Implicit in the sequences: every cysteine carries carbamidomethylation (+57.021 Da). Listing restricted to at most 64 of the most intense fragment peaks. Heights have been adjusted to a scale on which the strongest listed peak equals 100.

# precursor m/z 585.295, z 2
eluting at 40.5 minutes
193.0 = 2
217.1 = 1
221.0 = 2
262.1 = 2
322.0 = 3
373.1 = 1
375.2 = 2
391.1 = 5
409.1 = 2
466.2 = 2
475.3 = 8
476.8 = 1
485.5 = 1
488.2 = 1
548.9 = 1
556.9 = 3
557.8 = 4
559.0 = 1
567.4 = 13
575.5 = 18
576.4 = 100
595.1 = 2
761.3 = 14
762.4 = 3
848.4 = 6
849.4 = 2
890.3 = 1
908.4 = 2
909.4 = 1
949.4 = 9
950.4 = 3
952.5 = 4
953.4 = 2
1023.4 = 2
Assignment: GYTSWSLLDK (high)
PTMs: none
Elemental formula: C54H80N12O17
Calculated mass: 1168.5764 Da
Bonds covered: 8 of 9
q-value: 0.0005
Order taken from the database: none
Peaks accounted for:
193.0  a2
221.0  b2
262.1  y2
322.0  b3
391.1  b4-H2O
409.1  b4
466.2  y8-H2O 2+
475.3  y8 2+
488.2  y4
556.9  y9 2+
576.4  precursor-H2O 2+
595.1  b5
761.3  y6
762.4  y6 isotope
848.4  y7
849.4  y7 isotope
908.4  b8
909.4  b8 isotope
949.4  y8
950.4  y8 isotope
1023.4  b9

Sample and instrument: Sample details: run type: standard; material: synthetic tryptic peptide pool. Recorded with CID fragmentation (instrument: Orbitrap Fusion ETD). Fragment masses are of low resolution, good to about 0.5 m/z. Source: synthetic peptides.